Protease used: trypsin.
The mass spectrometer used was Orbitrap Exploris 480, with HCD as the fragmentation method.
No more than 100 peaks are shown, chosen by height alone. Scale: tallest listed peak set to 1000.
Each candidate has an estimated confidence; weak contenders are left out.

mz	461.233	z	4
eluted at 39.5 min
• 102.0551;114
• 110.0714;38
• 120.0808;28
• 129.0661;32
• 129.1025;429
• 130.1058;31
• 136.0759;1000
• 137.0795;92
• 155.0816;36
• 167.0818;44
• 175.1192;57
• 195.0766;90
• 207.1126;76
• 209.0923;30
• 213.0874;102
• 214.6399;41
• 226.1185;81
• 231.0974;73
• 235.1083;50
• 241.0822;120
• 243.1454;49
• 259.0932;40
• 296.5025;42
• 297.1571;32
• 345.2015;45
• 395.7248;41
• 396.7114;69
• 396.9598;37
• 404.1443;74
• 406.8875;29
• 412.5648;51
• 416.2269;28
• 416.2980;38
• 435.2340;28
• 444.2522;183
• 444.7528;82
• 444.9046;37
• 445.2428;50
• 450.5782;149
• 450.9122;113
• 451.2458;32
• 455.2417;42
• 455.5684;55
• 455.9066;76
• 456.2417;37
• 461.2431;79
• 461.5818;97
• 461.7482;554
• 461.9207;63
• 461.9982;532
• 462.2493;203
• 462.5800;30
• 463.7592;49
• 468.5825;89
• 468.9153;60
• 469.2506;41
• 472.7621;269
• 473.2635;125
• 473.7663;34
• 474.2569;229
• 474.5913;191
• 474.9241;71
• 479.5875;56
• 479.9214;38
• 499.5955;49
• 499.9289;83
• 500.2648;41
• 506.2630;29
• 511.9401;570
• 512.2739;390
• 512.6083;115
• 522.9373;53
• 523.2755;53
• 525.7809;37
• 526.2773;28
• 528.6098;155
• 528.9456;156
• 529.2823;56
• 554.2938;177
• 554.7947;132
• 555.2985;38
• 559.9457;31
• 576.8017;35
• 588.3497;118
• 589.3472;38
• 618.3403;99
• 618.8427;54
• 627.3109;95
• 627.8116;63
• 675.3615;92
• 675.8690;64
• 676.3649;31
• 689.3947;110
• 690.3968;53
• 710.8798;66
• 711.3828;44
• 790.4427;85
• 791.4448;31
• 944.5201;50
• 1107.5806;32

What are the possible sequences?
EEYANKYGPTTGDKIR
Match confidence: confident

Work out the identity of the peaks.
102.0551 a(1)+ | 136.0759 Imm-Y | 137.0795 Imm-Y iso1 | 155.0816 int(GP) | 175.1192 y(1)+ | 207.1126 int(YA-CO) | 231.0974 a(2)+ | 235.1083 int(YA) | 241.0822 b(2)-H2O+ | 243.1454 int(NK) | 259.0932 b(2)+ | 296.5025 y(8)+++ | 345.2015 y(6)++ | 395.7248 y(7)++ | 396.7114 y(14)++++ | 396.9598 y(14)++++ iso1 | 404.1443 b(3)-H2O+ | 412.5648 y(11)+++ | 416.2980 y(3)+ | 444.2522 y(8)++ | 444.7528 y(8)++ iso1 | 450.5782 y(12)+++ | 450.9122 y(12)+++ iso1 | 451.2458 y(12)+++ iso2 | 463.7592 y(9)-H2O++ | 472.7621 y(9)++ | 473.2635 y(9)++ iso1 | 473.7663 y(9)++ iso2 | 474.2569 y(13)+++ | 474.5913 y(13)+++ iso1 | 474.9241 y(13)+++ iso2 | 528.6098 y(14)+++ | 528.9456 y(14)+++ iso1 | 529.2823 y(14)+++ iso2 | 554.2938 y(10)++ | 554.7947 y(10)++ iso1 | 555.2985 y(10)++ iso2 | 588.3497 y(5)+ | 618.3403 y(11)++ | 618.8427 y(11)++ iso1 | 675.3615 y(12)++ | 675.8690 y(12)++ iso1 | 676.3649 y(12)++ iso2 | 689.3947 y(6)+ | 690.3968 y(6)+ iso1 | 710.8798 y(13)++ | 711.3828 y(13)++ iso1 | 790.4427 y(7)+ | 791.4448 y(7)+ iso1 | 944.5201 y(9)+ | 1107.5806 y(10)+